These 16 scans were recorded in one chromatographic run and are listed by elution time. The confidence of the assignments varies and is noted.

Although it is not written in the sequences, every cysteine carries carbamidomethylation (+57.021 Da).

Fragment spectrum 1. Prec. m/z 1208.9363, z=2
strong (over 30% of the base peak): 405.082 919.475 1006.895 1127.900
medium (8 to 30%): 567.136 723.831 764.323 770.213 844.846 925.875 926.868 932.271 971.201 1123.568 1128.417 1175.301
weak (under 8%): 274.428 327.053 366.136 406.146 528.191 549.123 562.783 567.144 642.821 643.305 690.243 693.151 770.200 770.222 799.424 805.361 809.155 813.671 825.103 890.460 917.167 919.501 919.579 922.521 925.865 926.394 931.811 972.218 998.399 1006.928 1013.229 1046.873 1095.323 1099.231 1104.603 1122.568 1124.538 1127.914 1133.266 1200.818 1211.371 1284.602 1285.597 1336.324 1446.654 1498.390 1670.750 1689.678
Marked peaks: no assignments
Interpretation: unknown

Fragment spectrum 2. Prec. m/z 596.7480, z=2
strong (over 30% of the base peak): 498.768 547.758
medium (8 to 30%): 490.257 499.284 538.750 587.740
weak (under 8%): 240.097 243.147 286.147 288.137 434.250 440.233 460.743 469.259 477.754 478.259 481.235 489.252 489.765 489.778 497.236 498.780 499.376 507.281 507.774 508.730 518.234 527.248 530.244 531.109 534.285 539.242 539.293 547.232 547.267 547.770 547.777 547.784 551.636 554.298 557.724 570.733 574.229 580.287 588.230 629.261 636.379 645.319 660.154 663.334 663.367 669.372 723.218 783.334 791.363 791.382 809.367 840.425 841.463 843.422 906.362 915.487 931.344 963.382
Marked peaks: no assignments
Interpretation: unidentified

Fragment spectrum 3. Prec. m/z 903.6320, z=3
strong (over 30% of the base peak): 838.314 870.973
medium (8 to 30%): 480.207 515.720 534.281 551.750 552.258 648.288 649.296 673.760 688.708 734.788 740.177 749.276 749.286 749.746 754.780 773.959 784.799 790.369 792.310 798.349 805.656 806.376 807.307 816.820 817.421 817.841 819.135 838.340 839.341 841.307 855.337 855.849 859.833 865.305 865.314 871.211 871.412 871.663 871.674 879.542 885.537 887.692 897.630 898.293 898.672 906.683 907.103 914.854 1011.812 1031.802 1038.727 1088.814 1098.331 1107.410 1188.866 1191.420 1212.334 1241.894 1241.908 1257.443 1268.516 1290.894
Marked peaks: no assignments
Interpretation: none found

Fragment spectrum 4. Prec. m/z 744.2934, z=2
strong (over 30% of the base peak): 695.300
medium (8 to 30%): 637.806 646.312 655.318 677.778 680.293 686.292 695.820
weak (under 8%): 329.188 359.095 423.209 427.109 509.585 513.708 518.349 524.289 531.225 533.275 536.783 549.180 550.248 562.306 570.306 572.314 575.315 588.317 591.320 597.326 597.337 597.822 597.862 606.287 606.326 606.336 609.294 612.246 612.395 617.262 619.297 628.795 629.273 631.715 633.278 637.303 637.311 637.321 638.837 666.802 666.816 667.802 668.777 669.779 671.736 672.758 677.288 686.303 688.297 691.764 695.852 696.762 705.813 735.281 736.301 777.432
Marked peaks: no assignments
Interpretation: unidentified

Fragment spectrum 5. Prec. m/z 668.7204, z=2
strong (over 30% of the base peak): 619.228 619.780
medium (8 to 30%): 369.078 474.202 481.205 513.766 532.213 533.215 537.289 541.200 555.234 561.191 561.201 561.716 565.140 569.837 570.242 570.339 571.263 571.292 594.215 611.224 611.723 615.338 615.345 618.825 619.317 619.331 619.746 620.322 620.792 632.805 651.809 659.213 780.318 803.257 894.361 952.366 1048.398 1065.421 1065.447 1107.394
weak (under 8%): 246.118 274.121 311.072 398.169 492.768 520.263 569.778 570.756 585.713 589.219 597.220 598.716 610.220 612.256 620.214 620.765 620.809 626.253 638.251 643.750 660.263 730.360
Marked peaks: no assignments
Interpretation: none found

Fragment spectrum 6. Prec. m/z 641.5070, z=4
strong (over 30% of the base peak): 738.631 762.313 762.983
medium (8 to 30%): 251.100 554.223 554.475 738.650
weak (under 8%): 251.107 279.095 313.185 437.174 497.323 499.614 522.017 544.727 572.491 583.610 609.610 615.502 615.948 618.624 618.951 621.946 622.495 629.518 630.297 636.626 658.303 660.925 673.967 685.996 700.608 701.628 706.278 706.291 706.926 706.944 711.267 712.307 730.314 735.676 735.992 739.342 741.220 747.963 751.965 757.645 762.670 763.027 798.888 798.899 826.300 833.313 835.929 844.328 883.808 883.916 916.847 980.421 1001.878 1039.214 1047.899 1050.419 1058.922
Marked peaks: a2 = 251.100, b2 = 279.095, y7^2 = 437.174, y17^4 = 554.223, y17^4 iso1 = 554.475, y6 = 630.297, y16^3 = 706.278, y17^3 = 738.631, y18^3 = 762.313, y12^2 = 826.300, y13^2 = 883.808, y15-NH3^2 = 1001.878, y16-NH3^2 = 1050.419, y16^2 = 1058.922
Interpretation: DYAPPPRDY[+79.9663]TYRDY[+79.9663]GHSSSR
Match probability: 40%
Not ruled out: DYAPPPRDYTY[+79.9663]RDY[+79.9663]GHSSSR, 30%; DYAPPPRDY[+79.9663]TY[+79.9663]RDYGHSSSR, 15%

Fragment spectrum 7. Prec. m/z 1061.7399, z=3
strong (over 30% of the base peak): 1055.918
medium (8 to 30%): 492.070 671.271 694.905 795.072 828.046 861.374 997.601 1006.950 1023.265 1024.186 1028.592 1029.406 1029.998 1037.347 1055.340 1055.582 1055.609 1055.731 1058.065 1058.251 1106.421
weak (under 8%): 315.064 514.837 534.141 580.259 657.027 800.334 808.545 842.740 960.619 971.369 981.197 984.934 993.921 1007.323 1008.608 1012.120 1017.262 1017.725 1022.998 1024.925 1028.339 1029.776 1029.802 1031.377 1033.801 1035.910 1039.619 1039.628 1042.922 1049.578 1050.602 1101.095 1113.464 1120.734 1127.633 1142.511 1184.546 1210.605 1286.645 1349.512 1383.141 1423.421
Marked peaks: no assignments
Interpretation: unidentified

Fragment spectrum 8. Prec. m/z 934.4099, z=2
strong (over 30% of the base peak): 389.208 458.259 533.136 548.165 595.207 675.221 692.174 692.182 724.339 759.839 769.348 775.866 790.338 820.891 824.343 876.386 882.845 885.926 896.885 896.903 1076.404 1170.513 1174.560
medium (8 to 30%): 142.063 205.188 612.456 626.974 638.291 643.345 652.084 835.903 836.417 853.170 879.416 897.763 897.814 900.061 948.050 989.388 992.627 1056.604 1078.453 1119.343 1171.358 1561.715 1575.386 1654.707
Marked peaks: no assignments
Interpretation: unknown

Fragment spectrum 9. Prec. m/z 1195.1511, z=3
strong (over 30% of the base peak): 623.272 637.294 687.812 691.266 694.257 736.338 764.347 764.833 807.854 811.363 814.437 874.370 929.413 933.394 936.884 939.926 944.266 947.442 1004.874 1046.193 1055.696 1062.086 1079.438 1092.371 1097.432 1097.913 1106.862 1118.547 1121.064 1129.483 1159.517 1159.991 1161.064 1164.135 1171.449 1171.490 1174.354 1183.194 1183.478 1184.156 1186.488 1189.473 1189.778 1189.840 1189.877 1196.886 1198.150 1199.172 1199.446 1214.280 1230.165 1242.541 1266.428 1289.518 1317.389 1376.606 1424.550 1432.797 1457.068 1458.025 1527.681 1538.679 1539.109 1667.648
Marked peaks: y6 = 637.294, b7-NH3 = 691.266, y15^2 = 764.347, y16^2 = 807.854, y8 = 811.363, y23^2 = 1159.517, y11-H2O = 1171.490, parent-NH3^3 = 1189.473, b11 = 1266.428, y15 = 1527.681
Interpretation: QGGYSQSNY[+79.9663]NSPGSGQNYSGPPSSYQSSQGGYGR
Match probability: 50%
Not ruled out: QGGY[+79.9663]SQSNYNSPGSGQNYSGPPSSYQSSQGGYGR, 5%

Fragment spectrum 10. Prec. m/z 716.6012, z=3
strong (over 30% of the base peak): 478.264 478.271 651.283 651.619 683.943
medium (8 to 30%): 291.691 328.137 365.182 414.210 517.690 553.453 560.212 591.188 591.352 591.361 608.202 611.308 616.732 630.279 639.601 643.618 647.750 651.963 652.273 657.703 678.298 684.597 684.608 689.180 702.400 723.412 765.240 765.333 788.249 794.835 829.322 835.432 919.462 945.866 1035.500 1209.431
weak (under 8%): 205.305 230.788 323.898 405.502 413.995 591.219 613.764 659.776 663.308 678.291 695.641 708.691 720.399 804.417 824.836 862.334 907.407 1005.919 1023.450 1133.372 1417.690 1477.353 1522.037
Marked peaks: y3 = 365.182, y4 = 478.271, b9-H3PO4^2 = 517.690, y5 = 591.352, b10-H3PO4^2 = 608.202, b5 = 678.291, parent-H3PO4^3 = 683.943, y6 = 720.399, y7 = 835.432, b7-H3PO4 = 862.334
Interpretation: NDREYDS[+79.9663]GDT[+79.9663]DEIIAM[+15.9949]K
Match probability: 85%
Not ruled out: NDREY[+79.9663]DS[+79.9663]GDTDEIIAM[+15.9949]K, 10%

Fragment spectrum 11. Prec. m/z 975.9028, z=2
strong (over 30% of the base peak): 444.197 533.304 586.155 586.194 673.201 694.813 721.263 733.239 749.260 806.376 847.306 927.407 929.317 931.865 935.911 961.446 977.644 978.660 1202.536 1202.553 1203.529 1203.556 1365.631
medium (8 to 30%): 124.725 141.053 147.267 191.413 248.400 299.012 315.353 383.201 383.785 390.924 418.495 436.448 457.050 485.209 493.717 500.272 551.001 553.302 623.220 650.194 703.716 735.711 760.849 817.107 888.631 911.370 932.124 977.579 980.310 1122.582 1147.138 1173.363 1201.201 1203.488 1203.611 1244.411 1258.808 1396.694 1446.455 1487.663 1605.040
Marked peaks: y4 = 533.304, b4 = 586.194, a5 = 721.263, b5 = 749.260, b8-NH3 = 1173.363, y9 = 1202.553
Interpretation: VY[+79.9663]ENYPTY[+79.9663]DLTERK
Match probability: 60%

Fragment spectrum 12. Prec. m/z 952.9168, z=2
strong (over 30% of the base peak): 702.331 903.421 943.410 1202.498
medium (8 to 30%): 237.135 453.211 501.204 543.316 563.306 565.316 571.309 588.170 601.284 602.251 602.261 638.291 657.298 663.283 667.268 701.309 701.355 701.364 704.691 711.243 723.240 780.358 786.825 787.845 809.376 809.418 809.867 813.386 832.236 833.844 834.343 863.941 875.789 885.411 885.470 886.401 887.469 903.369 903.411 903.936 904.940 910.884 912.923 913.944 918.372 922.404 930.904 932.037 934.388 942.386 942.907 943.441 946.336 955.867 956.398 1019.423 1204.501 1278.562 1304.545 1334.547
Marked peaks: b5 = 602.261, parent-H3PO4^2 = 903.936, y11 = 1202.498
Interpretation: [+42.0106]-MRSQGTCDS[+79.9663]TAASGILK
Match probability: 10%
Not ruled out: [+42.0106]-MRSQGTCDSTAAS[+79.9663]GILK, 10%; [+42.0106]-MRSQGT[+79.9663]CDSTAASGILK, 10%

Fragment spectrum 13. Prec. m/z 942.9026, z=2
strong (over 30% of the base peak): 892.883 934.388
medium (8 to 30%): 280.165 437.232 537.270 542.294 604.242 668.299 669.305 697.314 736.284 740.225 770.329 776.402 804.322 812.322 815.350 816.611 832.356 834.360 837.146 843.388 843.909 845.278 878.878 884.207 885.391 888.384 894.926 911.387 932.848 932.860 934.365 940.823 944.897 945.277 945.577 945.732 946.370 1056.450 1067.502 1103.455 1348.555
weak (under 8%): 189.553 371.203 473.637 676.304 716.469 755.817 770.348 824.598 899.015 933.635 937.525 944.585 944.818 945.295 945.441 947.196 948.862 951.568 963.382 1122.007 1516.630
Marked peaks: b3 = 371.203, y4 = 537.270, y5 = 668.299, b6 = 812.322, y13^2 = 885.391, parent-NH3^2 = 934.388, y8-NH3 = 1056.450, b8 = 1103.455, b10 = 1348.555
Interpretation: DRVPTY[+79.9663]QYNMNFEK
Match probability: 85%

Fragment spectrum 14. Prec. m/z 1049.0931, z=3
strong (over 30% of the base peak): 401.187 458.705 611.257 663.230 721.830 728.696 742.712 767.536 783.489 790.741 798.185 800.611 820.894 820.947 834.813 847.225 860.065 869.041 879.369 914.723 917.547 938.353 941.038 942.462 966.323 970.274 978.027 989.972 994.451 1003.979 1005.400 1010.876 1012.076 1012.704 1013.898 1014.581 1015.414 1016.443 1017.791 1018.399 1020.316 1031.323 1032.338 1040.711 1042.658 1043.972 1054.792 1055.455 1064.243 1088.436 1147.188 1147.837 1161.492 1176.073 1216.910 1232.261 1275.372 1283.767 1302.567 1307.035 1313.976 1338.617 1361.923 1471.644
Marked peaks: no assignments
Interpretation: unknown

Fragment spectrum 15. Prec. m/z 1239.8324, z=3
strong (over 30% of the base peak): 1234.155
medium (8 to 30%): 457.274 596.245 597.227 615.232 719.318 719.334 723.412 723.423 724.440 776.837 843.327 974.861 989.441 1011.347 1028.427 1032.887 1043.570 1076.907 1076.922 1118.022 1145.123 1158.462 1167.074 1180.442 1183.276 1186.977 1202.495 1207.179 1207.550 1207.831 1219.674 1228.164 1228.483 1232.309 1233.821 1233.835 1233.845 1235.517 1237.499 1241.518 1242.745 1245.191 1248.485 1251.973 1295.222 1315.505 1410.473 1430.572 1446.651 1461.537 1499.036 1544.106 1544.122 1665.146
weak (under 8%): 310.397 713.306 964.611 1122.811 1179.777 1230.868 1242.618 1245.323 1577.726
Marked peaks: b7-NH3 = 615.232, y13^2 = 719.318, y7 = 723.412, y14^2 = 776.837, b9-NH3 = 843.327, y18^2 = 974.861, y20^2 = 1076.922, y21^2 = 1158.462, y22^2 = 1186.977, y23-H3PO4^2 = 1202.495, parent-H3PO4^3 = 1207.179, parent-H2O^3 = 1233.821, parent-NH3^3 = 1234.155, y24^2 = 1315.505
Interpretation: QGSGSSQPMEVQEGYGFGS[+79.9663]GDDPY[+79.9663]SSAEPHVSGVK
Match probability: 30%
Not ruled out: QGSGSSQPMEVQEGY[+79.9663]GFGSGDDPY[+79.9663]SSAEPHVSGVK, 25%; QGSGSSQPMEVQEGYGFGS[+79.9663]GDDPYSS[+79.9663]AEPHVSGVK, 10%; QGSGSSQPMEVQEGYGFGS[+79.9663]GDDPYS[+79.9663]SAEPHVSGVK, 10%

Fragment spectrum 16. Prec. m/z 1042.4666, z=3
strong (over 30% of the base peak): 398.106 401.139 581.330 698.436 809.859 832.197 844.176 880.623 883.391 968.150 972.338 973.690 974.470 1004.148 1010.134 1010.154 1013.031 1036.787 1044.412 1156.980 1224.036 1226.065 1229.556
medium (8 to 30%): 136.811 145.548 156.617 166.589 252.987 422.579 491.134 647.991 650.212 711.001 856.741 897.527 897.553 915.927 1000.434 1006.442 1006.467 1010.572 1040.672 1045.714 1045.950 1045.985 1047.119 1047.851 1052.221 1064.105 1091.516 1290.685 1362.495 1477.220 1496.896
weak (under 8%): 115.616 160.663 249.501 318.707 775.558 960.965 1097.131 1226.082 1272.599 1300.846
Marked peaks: no assignments
Interpretation: none found

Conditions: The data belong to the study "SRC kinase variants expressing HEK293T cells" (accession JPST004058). Species: Homo sapiens. Sample conditions: strain: HEK293T; material: cell lysate; extract: TiO2 phosphopeptide enrichment. Proteins were digested with trypsin.